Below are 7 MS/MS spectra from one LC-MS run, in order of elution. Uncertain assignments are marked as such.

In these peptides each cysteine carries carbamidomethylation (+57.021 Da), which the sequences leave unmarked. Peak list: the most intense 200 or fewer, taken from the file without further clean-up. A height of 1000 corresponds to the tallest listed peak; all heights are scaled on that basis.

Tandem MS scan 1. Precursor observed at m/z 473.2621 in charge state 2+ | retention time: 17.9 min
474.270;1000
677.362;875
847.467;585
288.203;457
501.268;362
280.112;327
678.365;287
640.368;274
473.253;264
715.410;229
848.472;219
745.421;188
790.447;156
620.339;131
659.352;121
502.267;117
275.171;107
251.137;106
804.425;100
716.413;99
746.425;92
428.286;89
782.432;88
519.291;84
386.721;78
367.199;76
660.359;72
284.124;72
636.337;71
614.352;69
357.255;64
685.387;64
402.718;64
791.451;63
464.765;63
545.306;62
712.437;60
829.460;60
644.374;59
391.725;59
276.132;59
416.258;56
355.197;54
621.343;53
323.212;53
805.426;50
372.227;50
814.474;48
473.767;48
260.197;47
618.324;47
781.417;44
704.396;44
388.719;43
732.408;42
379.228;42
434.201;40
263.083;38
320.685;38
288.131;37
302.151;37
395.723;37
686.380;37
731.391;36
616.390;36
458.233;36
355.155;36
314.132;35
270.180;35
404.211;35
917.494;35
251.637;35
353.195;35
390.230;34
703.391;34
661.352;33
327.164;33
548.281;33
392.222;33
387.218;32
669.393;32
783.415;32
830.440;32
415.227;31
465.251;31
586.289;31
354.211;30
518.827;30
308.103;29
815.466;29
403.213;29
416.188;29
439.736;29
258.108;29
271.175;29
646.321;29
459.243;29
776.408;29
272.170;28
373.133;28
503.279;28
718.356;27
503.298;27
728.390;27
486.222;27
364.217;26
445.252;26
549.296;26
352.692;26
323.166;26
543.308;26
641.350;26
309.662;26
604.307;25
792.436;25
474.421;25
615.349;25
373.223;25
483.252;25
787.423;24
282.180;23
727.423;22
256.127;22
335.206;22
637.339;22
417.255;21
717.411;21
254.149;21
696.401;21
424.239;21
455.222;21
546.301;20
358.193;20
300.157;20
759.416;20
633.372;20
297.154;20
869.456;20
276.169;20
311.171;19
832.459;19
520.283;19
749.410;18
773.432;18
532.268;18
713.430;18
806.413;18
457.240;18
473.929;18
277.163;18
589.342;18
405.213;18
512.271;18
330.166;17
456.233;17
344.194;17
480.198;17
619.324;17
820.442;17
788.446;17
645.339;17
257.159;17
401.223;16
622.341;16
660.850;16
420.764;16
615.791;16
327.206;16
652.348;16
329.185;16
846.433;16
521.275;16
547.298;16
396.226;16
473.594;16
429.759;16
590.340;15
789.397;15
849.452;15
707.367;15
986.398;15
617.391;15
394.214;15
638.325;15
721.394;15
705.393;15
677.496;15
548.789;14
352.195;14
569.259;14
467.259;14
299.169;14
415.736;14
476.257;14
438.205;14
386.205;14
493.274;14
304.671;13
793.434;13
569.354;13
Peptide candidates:
  MVAVEGLAR (0.90)
Marked peaks:
302.15,b3
373.22,a4
401.22,b4
416.26,y4
545.31,y5
644.37,y6
715.41,y7
716.41,y7 isotope
717.41,y7 2nd isotope
814.47,y8
Looks chimeric with: VGIGTFQPK [z=2] - b3 270.18, y4 519.29, y5 620.34, y6 677.36, y7 790.45, y8 847.47

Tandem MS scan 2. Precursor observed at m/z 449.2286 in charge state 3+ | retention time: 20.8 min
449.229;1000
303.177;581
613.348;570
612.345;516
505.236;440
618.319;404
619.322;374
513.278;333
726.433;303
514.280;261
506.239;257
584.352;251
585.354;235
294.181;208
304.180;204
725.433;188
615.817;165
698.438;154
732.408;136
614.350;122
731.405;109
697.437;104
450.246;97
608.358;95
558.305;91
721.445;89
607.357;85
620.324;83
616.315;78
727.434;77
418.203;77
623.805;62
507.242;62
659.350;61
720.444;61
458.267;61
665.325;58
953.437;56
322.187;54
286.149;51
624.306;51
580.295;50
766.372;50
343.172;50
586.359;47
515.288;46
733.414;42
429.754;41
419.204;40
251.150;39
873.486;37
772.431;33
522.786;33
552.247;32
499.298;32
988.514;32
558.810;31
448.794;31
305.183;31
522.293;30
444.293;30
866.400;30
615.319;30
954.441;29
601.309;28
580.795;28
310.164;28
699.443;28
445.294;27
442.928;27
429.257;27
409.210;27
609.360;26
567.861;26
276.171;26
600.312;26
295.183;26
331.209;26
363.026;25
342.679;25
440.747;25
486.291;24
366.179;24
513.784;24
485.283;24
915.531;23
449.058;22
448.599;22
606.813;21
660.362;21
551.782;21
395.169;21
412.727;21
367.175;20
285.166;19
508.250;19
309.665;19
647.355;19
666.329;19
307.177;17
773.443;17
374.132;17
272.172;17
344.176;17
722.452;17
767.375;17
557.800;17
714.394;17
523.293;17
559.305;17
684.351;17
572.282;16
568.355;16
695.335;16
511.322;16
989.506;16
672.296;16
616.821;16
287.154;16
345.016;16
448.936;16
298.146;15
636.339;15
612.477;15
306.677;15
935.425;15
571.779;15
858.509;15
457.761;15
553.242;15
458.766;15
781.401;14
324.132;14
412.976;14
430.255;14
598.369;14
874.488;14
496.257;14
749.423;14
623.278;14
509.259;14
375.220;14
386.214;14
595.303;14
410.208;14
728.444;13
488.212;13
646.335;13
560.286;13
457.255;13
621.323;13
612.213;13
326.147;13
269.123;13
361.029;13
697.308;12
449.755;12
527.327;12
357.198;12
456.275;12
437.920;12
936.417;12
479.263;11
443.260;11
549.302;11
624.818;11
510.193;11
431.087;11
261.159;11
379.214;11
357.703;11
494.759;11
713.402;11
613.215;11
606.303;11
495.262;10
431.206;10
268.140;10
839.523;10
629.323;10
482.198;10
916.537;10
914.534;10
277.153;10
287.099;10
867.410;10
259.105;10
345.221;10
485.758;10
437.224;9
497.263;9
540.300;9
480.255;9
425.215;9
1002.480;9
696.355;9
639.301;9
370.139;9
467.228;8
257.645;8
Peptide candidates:
  VSGNDTLHLDFK (0.90)
Marked peaks:
276.17,y2-H2O
277.15,y2-NH3
294.18,y2
295.18,y2 isotope
409.21,y3
449.23,prec+++
485.76,y8-H2O++
494.76,y8++
495.26,y8++ isotope
522.29,y4
523.29,y4 isotope
551.78,y9++
571.78,y10-NH3++
572.28,y10-NH3++ isotope
580.30,y10++
580.80,y10++ isotope
623.81,y11++
624.31,y11++ isotope
659.35,y5
772.43,y6
873.49,y7
874.49,y7 isotope
988.51,y8
Looks chimeric with: RGEIGVILSDQR [z=3] - y2 303.18, b3 343.17, y3 418.20, y4 505.24, b5 513.28, b6 612.35, y5 618.32, b7 725.43, y6 731.41

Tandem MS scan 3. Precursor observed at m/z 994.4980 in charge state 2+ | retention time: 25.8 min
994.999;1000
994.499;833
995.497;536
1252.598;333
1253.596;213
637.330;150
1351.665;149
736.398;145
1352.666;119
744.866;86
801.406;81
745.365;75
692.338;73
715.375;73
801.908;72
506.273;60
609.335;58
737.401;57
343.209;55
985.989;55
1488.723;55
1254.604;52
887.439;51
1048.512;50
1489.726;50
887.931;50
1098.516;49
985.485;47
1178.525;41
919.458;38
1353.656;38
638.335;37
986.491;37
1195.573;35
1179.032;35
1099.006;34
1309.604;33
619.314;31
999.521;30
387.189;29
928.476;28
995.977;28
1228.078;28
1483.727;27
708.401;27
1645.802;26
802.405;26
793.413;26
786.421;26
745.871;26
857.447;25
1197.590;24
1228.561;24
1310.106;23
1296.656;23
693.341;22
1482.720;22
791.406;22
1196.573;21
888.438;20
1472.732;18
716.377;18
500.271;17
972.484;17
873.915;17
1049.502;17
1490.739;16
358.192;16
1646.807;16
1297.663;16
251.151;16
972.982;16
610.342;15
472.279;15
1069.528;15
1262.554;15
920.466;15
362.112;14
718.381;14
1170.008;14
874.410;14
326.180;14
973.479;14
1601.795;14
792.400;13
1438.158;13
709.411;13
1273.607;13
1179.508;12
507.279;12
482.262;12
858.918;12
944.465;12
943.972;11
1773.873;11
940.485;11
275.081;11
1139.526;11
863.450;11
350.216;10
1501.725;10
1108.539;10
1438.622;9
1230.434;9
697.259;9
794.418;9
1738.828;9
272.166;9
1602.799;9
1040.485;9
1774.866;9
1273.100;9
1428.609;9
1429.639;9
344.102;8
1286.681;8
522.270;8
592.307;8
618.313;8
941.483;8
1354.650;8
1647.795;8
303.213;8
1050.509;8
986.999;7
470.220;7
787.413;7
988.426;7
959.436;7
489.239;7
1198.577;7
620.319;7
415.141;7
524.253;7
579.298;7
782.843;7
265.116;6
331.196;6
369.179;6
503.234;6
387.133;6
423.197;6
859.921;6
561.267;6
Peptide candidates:
  TLGDLHVGFEQVGEYPAR (0.99)
Marked peaks:
251.15,int. LH
326.18,y3-NH3
343.21,y3
350.22,int. LHV
369.18,b4-H2O
387.19,b4
423.20,int. GDLH
472.28,a5
482.26,b5-H2O
500.27,b5
506.27,y4
507.28,y4 isotope
609.34,a6
610.34,a6 isotope
619.31,b6-H2O
620.32,b6-H2O isotope
637.33,b6
638.34,b6 isotope
692.34,y6
693.34,y6 isotope
708.40,a7
718.38,b7-H2O
736.40,b7
737.40,b7 isotope
744.87,y13++
745.37,y13++ isotope
745.87,y13++ 2nd isotope
791.41,y7
793.41,b8
794.42,b8 isotope
801.41,y14++
801.91,y14++ isotope
802.41,y14++ 2nd isotope
858.92,y15++
887.44,y16++
919.46,y8
920.47,y8 isotope
940.49,b9
941.48,b9 isotope
943.97,y17++
985.49,prec-H2O++
985.99,prec-H2O++ isotope
986.49,prec-H2O++ 2nd isotope
987.00,prec-H2O++ 3rd isotope
994.50,prec++
995.00,prec++ isotope
995.50,prec++ 2nd isotope
1048.51,y9
1069.53,b10
1195.57,y10
1196.57,y10 isotope
1197.59,b11
1252.60,y11
1253.60,y11 isotope
1254.60,y11 2nd isotope
1296.66,b12
1297.66,b12 isotope
1351.67,y12
1352.67,y12 isotope
1482.72,b14
1483.73,b14 isotope
1488.72,y13
1489.73,y13 isotope
1490.74,y13 2nd isotope
1601.80,y14
1602.80,y14 isotope

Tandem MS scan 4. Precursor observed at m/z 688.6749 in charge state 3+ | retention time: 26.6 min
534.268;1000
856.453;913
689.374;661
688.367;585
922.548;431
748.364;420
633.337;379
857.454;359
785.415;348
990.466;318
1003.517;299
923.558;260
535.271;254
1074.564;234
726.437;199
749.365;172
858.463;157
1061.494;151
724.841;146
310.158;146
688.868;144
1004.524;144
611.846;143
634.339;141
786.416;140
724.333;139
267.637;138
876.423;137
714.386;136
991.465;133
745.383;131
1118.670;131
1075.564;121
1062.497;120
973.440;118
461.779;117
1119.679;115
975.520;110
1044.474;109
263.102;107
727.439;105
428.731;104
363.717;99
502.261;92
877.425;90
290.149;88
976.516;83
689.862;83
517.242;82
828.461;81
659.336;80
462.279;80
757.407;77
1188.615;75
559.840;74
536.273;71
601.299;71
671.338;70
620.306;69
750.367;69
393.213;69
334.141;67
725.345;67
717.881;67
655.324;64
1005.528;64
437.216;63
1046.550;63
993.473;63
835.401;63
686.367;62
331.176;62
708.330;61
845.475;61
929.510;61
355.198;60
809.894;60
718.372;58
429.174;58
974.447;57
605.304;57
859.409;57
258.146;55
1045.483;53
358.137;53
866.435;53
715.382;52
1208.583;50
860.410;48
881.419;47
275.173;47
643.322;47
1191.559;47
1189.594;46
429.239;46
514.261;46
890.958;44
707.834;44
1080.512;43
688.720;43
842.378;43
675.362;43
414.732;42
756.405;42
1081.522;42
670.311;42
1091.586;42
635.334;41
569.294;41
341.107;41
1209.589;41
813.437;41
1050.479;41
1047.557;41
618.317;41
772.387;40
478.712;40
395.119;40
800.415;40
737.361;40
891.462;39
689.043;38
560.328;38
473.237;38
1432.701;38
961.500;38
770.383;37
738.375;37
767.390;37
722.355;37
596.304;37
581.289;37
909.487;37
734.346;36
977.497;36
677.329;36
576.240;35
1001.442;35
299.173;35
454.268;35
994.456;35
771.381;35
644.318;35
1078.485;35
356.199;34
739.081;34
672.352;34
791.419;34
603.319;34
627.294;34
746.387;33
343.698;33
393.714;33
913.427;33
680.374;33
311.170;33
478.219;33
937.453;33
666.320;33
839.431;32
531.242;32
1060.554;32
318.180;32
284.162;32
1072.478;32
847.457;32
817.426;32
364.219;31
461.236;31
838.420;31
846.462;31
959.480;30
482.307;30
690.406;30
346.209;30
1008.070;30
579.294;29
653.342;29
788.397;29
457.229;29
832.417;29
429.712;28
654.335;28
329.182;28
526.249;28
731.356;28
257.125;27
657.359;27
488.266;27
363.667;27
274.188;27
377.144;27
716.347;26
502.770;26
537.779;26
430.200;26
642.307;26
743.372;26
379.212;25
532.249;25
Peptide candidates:
  VREESLAAFANQDVPFDR (0.99)
Marked peaks:
263.10,int. FD
267.64,y4++
290.15,y2
358.14,int. NQD
393.21,b7++
393.71,b7++ isotope
428.73,b8++
429.17,int. ANQD
429.71,y7-H2O++
430.20,y7-NH3++
437.22,y3
502.26,b9++
514.26,b4
517.24,y4-NH3
534.27,y4
535.27,y4 isotope
536.27,y4 2nd isotope
537.78,b10++
601.30,b5
633.34,y5
634.34,y5 isotope
707.83,b13-NH3++
708.33,b13-NH3++ isotope
714.39,b6
716.35,b13++
748.36,y6
749.37,y6 isotope
750.37,y6 2nd isotope
785.42,b7
786.42,b7 isotope
828.46,a8
839.43,b8-NH3
856.45,b8
857.45,b8 isotope
858.46,b8 2nd isotope
859.41,y7-NH3
860.41,y7-NH3 isotope
876.42,y7
877.43,y7 isotope
973.44,y8-NH3
974.45,y8-NH3 isotope
990.47,y8
991.47,y8 isotope
1003.52,b9
1004.52,b9 isotope
1005.53,b9 2nd isotope
1044.47,y9-NH3
1045.48,y9-NH3 isotope
1061.49,y9
1062.50,y9 isotope
1074.56,b10
1075.56,b10 isotope
1188.62,b11
1191.56,y10-NH3
1208.58,y10
1209.59,y10 isotope
Looks chimeric with: TGVPVPVPALGVNR [z=2] - b3 258.15, b4 355.20, b5 454.27, y9 922.55, y11 1118.67

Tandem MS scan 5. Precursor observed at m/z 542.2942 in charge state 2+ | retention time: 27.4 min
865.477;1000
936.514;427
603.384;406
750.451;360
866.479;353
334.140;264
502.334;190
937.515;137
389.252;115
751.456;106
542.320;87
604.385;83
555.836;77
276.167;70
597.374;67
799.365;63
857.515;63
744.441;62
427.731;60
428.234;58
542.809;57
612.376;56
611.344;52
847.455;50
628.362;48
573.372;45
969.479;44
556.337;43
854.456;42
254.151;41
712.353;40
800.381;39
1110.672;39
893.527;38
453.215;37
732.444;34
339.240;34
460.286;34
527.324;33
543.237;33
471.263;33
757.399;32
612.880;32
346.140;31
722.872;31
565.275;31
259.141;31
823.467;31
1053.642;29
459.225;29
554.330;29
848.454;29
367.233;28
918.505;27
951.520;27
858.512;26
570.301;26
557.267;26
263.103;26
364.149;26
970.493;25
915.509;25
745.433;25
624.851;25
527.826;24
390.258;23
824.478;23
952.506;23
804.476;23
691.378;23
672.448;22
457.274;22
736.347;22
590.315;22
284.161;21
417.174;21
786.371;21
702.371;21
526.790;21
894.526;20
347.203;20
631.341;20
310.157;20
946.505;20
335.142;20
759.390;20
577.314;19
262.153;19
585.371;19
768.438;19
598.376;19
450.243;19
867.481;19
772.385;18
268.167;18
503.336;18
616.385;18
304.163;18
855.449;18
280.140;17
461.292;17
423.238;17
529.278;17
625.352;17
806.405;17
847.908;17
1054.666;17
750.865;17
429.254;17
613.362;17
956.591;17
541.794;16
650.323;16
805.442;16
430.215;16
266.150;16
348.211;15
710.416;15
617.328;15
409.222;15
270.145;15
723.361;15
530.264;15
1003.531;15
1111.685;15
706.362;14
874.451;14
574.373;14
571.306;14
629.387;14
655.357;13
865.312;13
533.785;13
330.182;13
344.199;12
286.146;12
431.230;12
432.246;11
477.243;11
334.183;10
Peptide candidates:
  FADFTLITR (0.99)
Marked peaks:
259.14,y2-NH3
263.10,int. DF
276.17,y2
334.14,b3
335.14,b3 isotope
346.14,int. DFT-H2O
364.15,int. DFT
389.25,y3
390.26,y3 isotope
502.33,y4
503.34,y4 isotope
533.79,prec-NH3++
585.37,y5-H2O
603.38,y5
604.39,y5 isotope
732.44,y6-H2O
750.45,y6
751.46,y6 isotope
865.48,y7
866.48,y7 isotope
867.48,y7 2nd isotope
918.51,y8-H2O
936.51,y8
937.52,y8 isotope

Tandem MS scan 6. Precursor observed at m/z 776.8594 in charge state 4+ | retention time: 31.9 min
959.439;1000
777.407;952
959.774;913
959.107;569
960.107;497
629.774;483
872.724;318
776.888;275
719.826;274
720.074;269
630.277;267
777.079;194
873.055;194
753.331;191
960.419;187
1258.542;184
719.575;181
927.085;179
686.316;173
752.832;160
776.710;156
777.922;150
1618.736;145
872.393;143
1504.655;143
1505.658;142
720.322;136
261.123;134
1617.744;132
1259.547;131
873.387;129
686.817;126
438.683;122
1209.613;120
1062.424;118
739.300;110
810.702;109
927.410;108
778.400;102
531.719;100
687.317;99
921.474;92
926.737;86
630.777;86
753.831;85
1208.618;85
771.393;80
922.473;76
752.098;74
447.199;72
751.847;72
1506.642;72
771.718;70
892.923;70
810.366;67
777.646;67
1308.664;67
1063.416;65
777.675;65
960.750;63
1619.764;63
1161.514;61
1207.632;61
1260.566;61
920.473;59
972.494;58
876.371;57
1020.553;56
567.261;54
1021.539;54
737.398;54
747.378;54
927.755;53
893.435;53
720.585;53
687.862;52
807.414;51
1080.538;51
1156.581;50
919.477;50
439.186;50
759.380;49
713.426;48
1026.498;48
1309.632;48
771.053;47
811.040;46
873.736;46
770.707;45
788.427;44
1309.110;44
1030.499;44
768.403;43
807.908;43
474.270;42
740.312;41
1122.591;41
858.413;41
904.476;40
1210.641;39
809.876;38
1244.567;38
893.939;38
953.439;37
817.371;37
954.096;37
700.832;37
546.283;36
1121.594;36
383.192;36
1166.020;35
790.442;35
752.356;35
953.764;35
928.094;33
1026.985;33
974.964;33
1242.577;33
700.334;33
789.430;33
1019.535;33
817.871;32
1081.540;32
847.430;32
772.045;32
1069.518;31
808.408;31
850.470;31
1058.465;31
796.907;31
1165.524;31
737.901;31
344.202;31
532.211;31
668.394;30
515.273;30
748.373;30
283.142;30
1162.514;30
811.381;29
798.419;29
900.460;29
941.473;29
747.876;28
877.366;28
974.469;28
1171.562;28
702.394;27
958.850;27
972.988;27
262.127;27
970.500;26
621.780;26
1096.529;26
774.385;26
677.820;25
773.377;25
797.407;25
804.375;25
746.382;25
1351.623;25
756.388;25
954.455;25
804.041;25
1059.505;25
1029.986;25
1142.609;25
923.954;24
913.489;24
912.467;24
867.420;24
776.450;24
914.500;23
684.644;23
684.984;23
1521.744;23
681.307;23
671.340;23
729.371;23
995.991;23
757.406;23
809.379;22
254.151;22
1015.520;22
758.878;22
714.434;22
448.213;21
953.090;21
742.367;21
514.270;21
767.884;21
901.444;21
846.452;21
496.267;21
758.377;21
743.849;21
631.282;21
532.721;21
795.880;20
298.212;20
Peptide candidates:
  TKPYWVYDRFDFDIPVGEHGDNYDR (0.99)
Marked peaks:
254.15,int. PVG
383.19,int. PVGE
438.68,y7++
439.19,y7++ isotope
531.72,y9++
567.26,y4
629.77,y11++
630.28,y11++ isotope
630.78,y11++ 2nd isotope
631.28,y11++ 3rd isotope
684.64,y17+++
684.98,y17+++ isotope
686.32,y12++
686.82,y12++ isotope
687.32,y12++ 2nd isotope
719.58,y23++++
719.83,y23++++ isotope
720.07,y23++++ 2nd isotope
720.32,y23++++ 3rd isotope
739.30,y6
757.41,b6-H2O
758.38,b6-NH3
809.88,b12++
810.37,y20+++
810.70,y20+++ isotope
811.04,y20+++ 2nd isotope
811.38,y20+++ 3rd isotope
817.37,y14++
817.87,y14++ isotope
858.41,b13-H2O++
867.42,b13++
872.39,y21+++
872.72,y21+++ isotope
873.06,y21+++ 2nd isotope
873.39,y21+++ 3rd isotope
876.37,y7
920.47,b7-H2O
923.95,b14++
926.74,y22+++
959.11,y23+++
959.44,y23+++ isotope
959.77,y23+++ 2nd isotope
960.11,y23+++ 3rd isotope
1062.42,y9
1161.51,y10
1162.51,y10 isotope
1165.52,y19++
1166.02,y19++ isotope
1209.61,b9
1258.54,y11
1259.55,y11 isotope
1260.57,b21-H2O++

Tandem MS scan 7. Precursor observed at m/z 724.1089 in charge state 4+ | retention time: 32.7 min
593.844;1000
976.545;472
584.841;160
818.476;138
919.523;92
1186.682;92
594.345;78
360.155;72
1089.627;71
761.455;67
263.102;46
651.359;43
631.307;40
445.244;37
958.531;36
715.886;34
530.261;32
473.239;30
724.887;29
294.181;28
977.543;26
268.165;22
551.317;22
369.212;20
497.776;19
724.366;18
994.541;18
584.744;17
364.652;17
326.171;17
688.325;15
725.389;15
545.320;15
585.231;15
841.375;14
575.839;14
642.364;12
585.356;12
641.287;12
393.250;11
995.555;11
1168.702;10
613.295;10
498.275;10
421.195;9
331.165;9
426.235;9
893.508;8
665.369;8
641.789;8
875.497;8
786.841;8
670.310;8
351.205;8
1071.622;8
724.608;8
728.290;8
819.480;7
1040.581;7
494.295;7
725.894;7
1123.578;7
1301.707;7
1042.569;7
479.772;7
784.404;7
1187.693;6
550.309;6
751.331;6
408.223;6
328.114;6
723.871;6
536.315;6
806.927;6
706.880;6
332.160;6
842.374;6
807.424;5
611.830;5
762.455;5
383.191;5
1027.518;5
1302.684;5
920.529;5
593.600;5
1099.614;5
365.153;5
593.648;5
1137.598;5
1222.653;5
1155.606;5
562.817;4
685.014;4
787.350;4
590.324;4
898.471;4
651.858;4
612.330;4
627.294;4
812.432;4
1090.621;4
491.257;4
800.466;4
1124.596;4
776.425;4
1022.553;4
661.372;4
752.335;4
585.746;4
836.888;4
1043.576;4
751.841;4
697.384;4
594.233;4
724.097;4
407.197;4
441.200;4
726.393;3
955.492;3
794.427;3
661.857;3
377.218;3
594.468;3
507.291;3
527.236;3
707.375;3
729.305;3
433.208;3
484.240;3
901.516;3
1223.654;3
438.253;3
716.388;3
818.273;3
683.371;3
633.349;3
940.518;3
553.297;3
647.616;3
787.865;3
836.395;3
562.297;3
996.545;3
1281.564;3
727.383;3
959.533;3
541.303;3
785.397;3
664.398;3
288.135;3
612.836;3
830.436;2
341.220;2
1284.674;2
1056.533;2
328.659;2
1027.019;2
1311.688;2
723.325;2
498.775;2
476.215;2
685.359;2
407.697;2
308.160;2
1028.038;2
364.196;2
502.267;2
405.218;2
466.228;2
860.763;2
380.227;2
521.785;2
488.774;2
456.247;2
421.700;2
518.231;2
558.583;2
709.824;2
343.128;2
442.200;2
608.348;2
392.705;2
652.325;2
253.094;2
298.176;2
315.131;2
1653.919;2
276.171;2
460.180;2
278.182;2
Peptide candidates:
  RMMGHDLPDDLYGAVVEPLGHVSAASR (0.60)
Marked peaks:
268.17,int. PLG
326.17,int. DLP
328.11,int. PDD
364.20,y7++
364.65,b6++
365.15,b6++ isotope
392.71,y8++
408.22,y12+++
421.20,b7++
421.70,b7++ isotope
441.20,int. DLPD
442.20,int. DLPD isotope
473.24,y5-H2O
476.22,b4
488.77,y10-H2O++
491.26,y5
497.78,y10++
498.28,y10++ isotope
498.78,y10++ 2nd isotope
518.23,b9-H2O++
527.24,b9++
553.30,y11-H2O++
562.30,y11++
584.74,b10++
590.32,y6
611.83,y12++
612.33,y12++ isotope
612.84,y12++ 2nd isotope
641.29,b11++
641.79,b11++ isotope
652.33,y25++++
661.37,y13++
685.01,y20+++
727.38,y7
728.29,b6
751.33,b13++
784.40,y8
786.84,b14++
806.93,y16++
807.42,y16++ isotope
836.40,b15++
841.38,b7
842.37,b7 isotope
976.55,y10-H2O
977.54,y10-H2O isotope
994.54,y10
1027.02,y20++
1027.52,y20++ isotope
1123.58,y11
1222.65,y12
1223.65,y12 isotope
1281.56,b11
Looks chimeric with: FDPIGTGPLGTVFK [z=2] - b2 263.10, y2 294.18, b3 360.16, y3 393.25, y4 494.30, b5 530.26, y5 551.32, b6 631.31, y6 664.40, b7 688.33, y7 761.46, y8 818.48, y9 919.52, b10 955.49, b11 1056.53, y11 1089.63, b12 1155.61, y12 1186.68, y13 1301.71

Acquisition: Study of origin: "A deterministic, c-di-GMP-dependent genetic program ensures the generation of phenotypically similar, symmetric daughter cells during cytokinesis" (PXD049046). Sample source (organism): Myxococcus xanthus. The study asks how the diguanylate cyclase DmxA is recruited to the cell division site in Myxococcus xanthus and how its cytokinesis-timed c-di-GMP burst yields phenotypically similar daughter cells. Proximity labelling with miniTurbo-tagged baits (DmxA, FtsK) versus an sfGFP-miniTurbo control was used in cephalexin-treated cells to find divisome partners. The protease used was trypsin. Instrument and fragmentation method: Orbitrap Exploris 480, HCD.